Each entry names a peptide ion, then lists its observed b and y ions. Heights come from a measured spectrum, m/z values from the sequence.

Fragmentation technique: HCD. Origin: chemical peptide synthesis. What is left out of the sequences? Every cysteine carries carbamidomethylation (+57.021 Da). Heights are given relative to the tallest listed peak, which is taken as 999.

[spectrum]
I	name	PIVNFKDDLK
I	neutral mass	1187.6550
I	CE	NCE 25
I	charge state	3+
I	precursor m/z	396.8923
mz: 147.113 | rel: 330 | assignment: y1
mz: 211.144 | rel: 320 | assignment: b2
mz: 260.197 | rel: 999 | assignment: y2
mz: 309.676 | rel: 10 | assignment: y5^2+
mz: 310.213 | rel: 80 | assignment: b3
mz: 350.213 | rel: 20 | assignment: b6^2+
mz: 375.224 | rel: 50 | assignment: y3
mz: 383.211 | rel: 30 | assignment: y6^2+
mz: 407.727 | rel: 80 | assignment: b7^2+
mz: 424.255 | rel: 110 | assignment: b4
mz: 440.232 | rel: 130 | assignment: y7^2+
mz: 465.240 | rel: 799 | assignment: b8^2+
mz: 489.766 | rel: 440 | assignment: y8^2+
mz: 521.782 | rel: 20 | assignment: b9^2+
mz: 546.308 | rel: 330 | assignment: y9^2+
mz: 571.324 | rel: 60 | assignment: b5
mz: 618.346 | rel: 60 | assignment: y5
mz: 765.414 | rel: 60 | assignment: y6
mz: 814.446 | rel: 10 | assignment: b7
mz: 879.457 | rel: 110 | assignment: y7
mz: 929.473 | rel: 20 | assignment: b8
mz: 978.525 | rel: 20 | assignment: y8

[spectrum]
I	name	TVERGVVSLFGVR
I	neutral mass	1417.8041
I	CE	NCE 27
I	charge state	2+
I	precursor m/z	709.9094
mz: 175.119 | rel: 999 | assignment: y1
mz: 201.123 | rel: 270 | assignment: b2
mz: 331.209 | rel: 190 | assignment: y3
mz: 486.267 | rel: 569 | assignment: b4
mz: 545.330 | rel: 939 | assignment: y10^2+
mz: 678.393 | rel: 490 | assignment: y6
mz: 741.425 | rel: 200 | assignment: b7
mz: 777.462 | rel: 230 | assignment: y7
mz: 933.552 | rel: 709 | assignment: y9
mz: 941.541 | rel: 340 | assignment: b9
mz: 1088.610 | rel: 270 | assignment: b10
mz: 1145.631 | rel: 400 | assignment: b11
mz: 1244.700 | rel: 430 | assignment: b12

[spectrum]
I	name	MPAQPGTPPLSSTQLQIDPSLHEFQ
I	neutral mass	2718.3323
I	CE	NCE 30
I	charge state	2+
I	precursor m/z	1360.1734
mz: 147.076 | rel: 30 | assignment: y1
mz: 229.101 | rel: 80 | assignment: b2
mz: 300.138 | rel: 220 | assignment: b3
mz: 428.196 | rel: 839 | assignment: b4
mz: 525.249 | rel: 40 | assignment: b5
mz: 560.246 | rel: 280 | assignment: y4
mz: 582.270 | rel: 60 | assignment: b6
mz: 673.330 | rel: 70 | assignment: y5
mz: 683.318 | rel: 490 | assignment: b7
mz: 760.362 | rel: 40 | assignment: y6
mz: 780.371 | rel: 10 | assignment: b8
mz: 857.415 | rel: 999 | assignment: y7
mz: 970.492 | rel: 10 | assignment: y17^2+
mz: 972.442 | rel: 240 | assignment: y8
mz: 990.508 | rel: 40 | assignment: b10
mz: 1019.018 | rel: 529 | assignment: y18^2+
mz: 1069.542 | rel: 20 | assignment: y19^2+
mz: 1077.540 | rel: 20 | assignment: b11
mz: 1085.526 | rel: 90 | assignment: y9
mz: 1146.579 | rel: 420 | assignment: y21^2+
mz: 1149.083 | rel: 20 | assignment: b22^2+
mz: 1164.572 | rel: 20 | assignment: b12
mz: 1210.608 | rel: 20 | assignment: y22^2+
mz: 1213.585 | rel: 110 | assignment: y10
mz: 1265.620 | rel: 10 | assignment: b13
mz: 1287.139 | rel: 20 | assignment: b24^2+
mz: 1294.653 | rel: 30 | assignment: y24^2+
mz: 1326.669 | rel: 70 | assignment: y11
mz: 1393.678 | rel: 10 | assignment: b14
mz: 1454.727 | rel: 30 | assignment: y12
mz: 1506.762 | rel: 30 | assignment: b15
mz: 1555.775 | rel: 50 | assignment: y13
mz: 1634.821 | rel: 20 | assignment: b16
mz: 1642.807 | rel: 40 | assignment: y14
mz: 1729.839 | rel: 50 | assignment: y15
mz: 1747.905 | rel: 20 | assignment: b17
mz: 1862.932 | rel: 30 | assignment: b18
mz: 1939.976 | rel: 30 | assignment: y17

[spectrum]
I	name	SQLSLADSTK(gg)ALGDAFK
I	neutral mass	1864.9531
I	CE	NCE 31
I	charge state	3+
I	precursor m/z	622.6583
mz: 147.113 | rel: 110 | assignment: y1
mz: 183.113 | rel: 10 | assignment: y3^2+
mz: 216.098 | rel: 999 | assignment: b2
mz: 294.181 | rel: 100 | assignment: y2
mz: 329.182 | rel: 120 | assignment: b3
mz: 365.218 | rel: 120 | assignment: y3
mz: 416.214 | rel: 30 | assignment: b4
mz: 480.245 | rel: 60 | assignment: y4
mz: 482.267 | rel: 70 | assignment: y8^2+
mz: 529.298 | rel: 20 | assignment: b5
mz: 532.790 | rel: 50 | assignment: y9^2+
mz: 537.267 | rel: 360 | assignment: y5
mz: 576.306 | rel: 90 | assignment: y10^2+
mz: 633.820 | rel: 90 | assignment: y11^2+
mz: 650.351 | rel: 240 | assignment: y6
mz: 669.338 | rel: 200 | assignment: y12^2+
mz: 721.388 | rel: 410 | assignment: y7
mz: 725.880 | rel: 130 | assignment: y13^2+
mz: 751.378 | rel: 20 | assignment: b14^2+
mz: 769.396 | rel: 330 | assignment: y14^2+
mz: 802.394 | rel: 20 | assignment: b8
mz: 825.938 | rel: 260 | assignment: y15^2+
mz: 963.526 | rel: 130 | assignment: y8
mz: 1064.573 | rel: 80 | assignment: y9
mz: 1151.605 | rel: 110 | assignment: y10
mz: 1266.632 | rel: 130 | assignment: y11
mz: 1337.670 | rel: 90 | assignment: y12

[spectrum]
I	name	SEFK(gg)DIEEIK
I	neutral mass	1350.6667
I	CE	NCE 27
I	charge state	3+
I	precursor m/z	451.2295
mz: 147.113 | rel: 320 | assignment: y1
mz: 217.082 | rel: 789 | assignment: b2
mz: 260.197 | rel: 470 | assignment: y2
mz: 303.648 | rel: 40 | assignment: b4^2+
mz: 316.187 | rel: 40 | assignment: y5^2+
mz: 364.150 | rel: 40 | assignment: b3
mz: 389.239 | rel: 160 | assignment: y3
mz: 494.769 | rel: 200 | assignment: y7^2+
mz: 518.282 | rel: 829 | assignment: y4
mz: 568.303 | rel: 999 | assignment: y8^2+
mz: 606.288 | rel: 40 | assignment: b4
mz: 631.366 | rel: 260 | assignment: y5
mz: 721.315 | rel: 180 | assignment: b5
mz: 746.393 | rel: 699 | assignment: y6
mz: 834.399 | rel: 30 | assignment: b6
mz: 988.531 | rel: 60 | assignment: y7

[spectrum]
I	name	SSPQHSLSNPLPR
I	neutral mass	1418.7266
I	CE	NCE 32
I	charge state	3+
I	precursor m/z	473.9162
mz: 175.071 | rel: 260 | assignment: b2
mz: 175.119 | rel: 90 | assignment: y1
mz: 241.658 | rel: 310 | assignment: y4^2+
mz: 272.172 | rel: 440 | assignment: y2
mz: 298.679 | rel: 20 | assignment: y5^2+
mz: 369.182 | rel: 20 | assignment: b7^2+
mz: 385.256 | rel: 100 | assignment: y3
mz: 482.309 | rel: 999 | assignment: y4
mz: 510.783 | rel: 210 | assignment: y9^2+
mz: 537.242 | rel: 40 | assignment: b5
mz: 574.812 | rel: 20 | assignment: y10^2+
mz: 596.352 | rel: 140 | assignment: y5
mz: 623.339 | rel: 250 | assignment: y11^2+
mz: 624.274 | rel: 20 | assignment: b6
mz: 666.855 | rel: 20 | assignment: y12^2+
mz: 683.383 | rel: 190 | assignment: y6
mz: 737.358 | rel: 30 | assignment: b7
mz: 796.468 | rel: 80 | assignment: y7
mz: 824.390 | rel: 30 | assignment: b8
mz: 883.500 | rel: 190 | assignment: y8
mz: 938.433 | rel: 40 | assignment: b9
mz: 1020.559 | rel: 140 | assignment: y9

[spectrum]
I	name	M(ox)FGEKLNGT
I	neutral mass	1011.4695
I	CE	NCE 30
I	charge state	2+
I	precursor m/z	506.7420
mz: 120.066 | rel: 370 | assignment: y1
mz: 177.087 | rel: 230 | assignment: y2
mz: 291.130 | rel: 40 | assignment: y3
mz: 295.111 | rel: 350 | assignment: b2
mz: 352.133 | rel: 90 | assignment: b3
mz: 447.213 | rel: 60 | assignment: b8^2+
mz: 481.175 | rel: 100 | assignment: b4
mz: 532.309 | rel: 140 | assignment: y5
mz: 609.270 | rel: 50 | assignment: b5
mz: 661.352 | rel: 100 | assignment: y6
mz: 718.373 | rel: 999 | assignment: y7
mz: 722.354 | rel: 100 | assignment: b6
mz: 836.397 | rel: 180 | assignment: b7
mz: 865.441 | rel: 250 | assignment: y8
mz: 893.419 | rel: 60 | assignment: b8

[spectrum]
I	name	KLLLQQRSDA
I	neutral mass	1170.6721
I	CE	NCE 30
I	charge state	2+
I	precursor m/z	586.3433
mz: 205.082 | rel: 46 | assignment: y2
mz: 242.186 | rel: 200 | assignment: b2
mz: 355.270 | rel: 200 | assignment: b3
mz: 440.790 | rel: 77 | assignment: b7^2+
mz: 448.215 | rel: 61 | assignment: y4
mz: 468.354 | rel: 108 | assignment: b4
mz: 541.819 | rel: 261 | assignment: b9^2+
mz: 576.274 | rel: 184 | assignment: y5
mz: 596.413 | rel: 31 | assignment: b5
mz: 704.332 | rel: 430 | assignment: y6
mz: 817.416 | rel: 661 | assignment: y7
mz: 930.500 | rel: 999 | assignment: y8
mz: 1043.584 | rel: 492 | assignment: y9

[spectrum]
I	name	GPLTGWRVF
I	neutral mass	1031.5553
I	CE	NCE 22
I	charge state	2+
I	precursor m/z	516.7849
mz: 155.081 | rel: 350 | assignment: b2
mz: 166.086 | rel: 340 | assignment: y1
mz: 265.155 | rel: 50 | assignment: y2
mz: 268.166 | rel: 360 | assignment: b3
mz: 369.213 | rel: 310 | assignment: b4
mz: 383.206 | rel: 10 | assignment: y6^2+
mz: 384.711 | rel: 40 | assignment: b7^2+
mz: 421.256 | rel: 90 | assignment: y3
mz: 426.235 | rel: 90 | assignment: b5
mz: 434.245 | rel: 170 | assignment: b8^2+
mz: 439.748 | rel: 50 | assignment: y7^2+
mz: 488.274 | rel: 130 | assignment: y8^2+
mz: 607.335 | rel: 210 | assignment: y4
mz: 612.314 | rel: 30 | assignment: b6
mz: 664.357 | rel: 779 | assignment: y5
mz: 765.404 | rel: 999 | assignment: y6
mz: 768.415 | rel: 70 | assignment: b7
mz: 867.484 | rel: 120 | assignment: b8
mz: 878.488 | rel: 310 | assignment: y7

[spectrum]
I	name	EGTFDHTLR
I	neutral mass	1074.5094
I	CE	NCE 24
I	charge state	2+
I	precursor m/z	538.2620
mz: 175.119 | rel: 290 | assignment: y1
mz: 187.071 | rel: 120 | assignment: b2
mz: 263.658 | rel: 140 | assignment: y4^2+
mz: 288.119 | rel: 220 | assignment: b3
mz: 288.203 | rel: 200 | assignment: y2
mz: 321.172 | rel: 120 | assignment: y5^2+
mz: 389.251 | rel: 430 | assignment: y3
mz: 394.706 | rel: 400 | assignment: y6^2+
mz: 435.187 | rel: 30 | assignment: b4
mz: 445.230 | rel: 719 | assignment: y7^2+
mz: 473.741 | rel: 999 | assignment: y8^2+
mz: 526.310 | rel: 789 | assignment: y4
mz: 550.214 | rel: 120 | assignment: b5
mz: 641.337 | rel: 709 | assignment: y5
mz: 687.273 | rel: 130 | assignment: b6
mz: 788.321 | rel: 60 | assignment: b7
mz: 788.405 | rel: 549 | assignment: y6
mz: 889.453 | rel: 130 | assignment: y7
mz: 901.405 | rel: 100 | assignment: b8
mz: 946.474 | rel: 50 | assignment: y8

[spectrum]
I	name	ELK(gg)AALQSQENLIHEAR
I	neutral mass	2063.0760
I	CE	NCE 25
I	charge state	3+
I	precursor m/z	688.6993
mz: 175.119 | rel: 30 | assignment: y1
mz: 243.134 | rel: 40 | assignment: b2
mz: 246.156 | rel: 70 | assignment: y2
mz: 256.632 | rel: 50 | assignment: y4^2+
mz: 313.174 | rel: 30 | assignment: y5^2+
mz: 314.177 | rel: 40 | assignment: b5^2+
mz: 375.199 | rel: 80 | assignment: y3
mz: 426.738 | rel: 30 | assignment: y7^2+
mz: 485.272 | rel: 240 | assignment: b3
mz: 491.259 | rel: 20 | assignment: y8^2+
mz: 512.258 | rel: 230 | assignment: y4
mz: 555.289 | rel: 30 | assignment: y9^2+
mz: 556.309 | rel: 40 | assignment: b4
mz: 598.805 | rel: 190 | assignment: y10^2+
mz: 625.342 | rel: 140 | assignment: y5
mz: 627.346 | rel: 30 | assignment: b5
mz: 662.834 | rel: 200 | assignment: y11^2+
mz: 719.376 | rel: 290 | assignment: y12^2+
mz: 720.378 | rel: 40 | assignment: b12^2+
mz: 738.426 | rel: 60 | assignment: y6
mz: 740.430 | rel: 30 | assignment: b6
mz: 754.894 | rel: 539 | assignment: y13^2+
mz: 790.413 | rel: 999 | assignment: y14^2+
mz: 845.450 | rel: 10 | assignment: b14^2+
mz: 852.469 | rel: 90 | assignment: y7
mz: 868.489 | rel: 20 | assignment: b7
mz: 909.971 | rel: 20 | assignment: b15^2+
mz: 911.482 | rel: 290 | assignment: y15^2+
mz: 981.511 | rel: 90 | assignment: y8
mz: 1109.570 | rel: 30 | assignment: y9
mz: 1196.602 | rel: 90 | assignment: y10
mz: 1324.660 | rel: 20 | assignment: y11